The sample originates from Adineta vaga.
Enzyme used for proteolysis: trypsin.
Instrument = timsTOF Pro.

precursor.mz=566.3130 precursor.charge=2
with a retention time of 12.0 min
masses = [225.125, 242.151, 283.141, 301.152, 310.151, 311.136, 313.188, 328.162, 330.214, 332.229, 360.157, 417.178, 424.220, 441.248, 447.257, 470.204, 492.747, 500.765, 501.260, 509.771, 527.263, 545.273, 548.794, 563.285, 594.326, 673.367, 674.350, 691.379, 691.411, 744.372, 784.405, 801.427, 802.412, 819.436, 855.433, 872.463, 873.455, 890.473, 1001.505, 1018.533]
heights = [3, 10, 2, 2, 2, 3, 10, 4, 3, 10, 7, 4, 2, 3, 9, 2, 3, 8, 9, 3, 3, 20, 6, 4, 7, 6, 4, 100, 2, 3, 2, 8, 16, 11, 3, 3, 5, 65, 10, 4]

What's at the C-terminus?
It is lysine (K).

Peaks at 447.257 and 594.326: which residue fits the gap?
The residue mass of phenylalanine (F) is 147.068, which matches the gap of 147.069.

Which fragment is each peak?
b2-NH3 225.125; b2 242.151; internal DGK 301.152; b3 313.188; internal QAQ 328.162; y3 332.229; internal PFD 360.157; internal PFDG 417.178; b4-NH3 424.220; b4 441.248; y4 447.257; y9-H2O++ 500.765; y9-NH3++ 501.260; y9++ 509.771; internal PFDGK 545.273; y5 594.326; y6-H2O 673.367; y6-NH3 674.350; y6 691.379; y7-H2O 801.427; y7-NH3 802.412; y7 819.436; y8-H2O 872.463; y8-NH3 873.455; y8 890.473; y9-NH3 1001.505; y9 1018.533

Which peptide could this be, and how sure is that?
LQAQPFDGKK (near certain, 99%)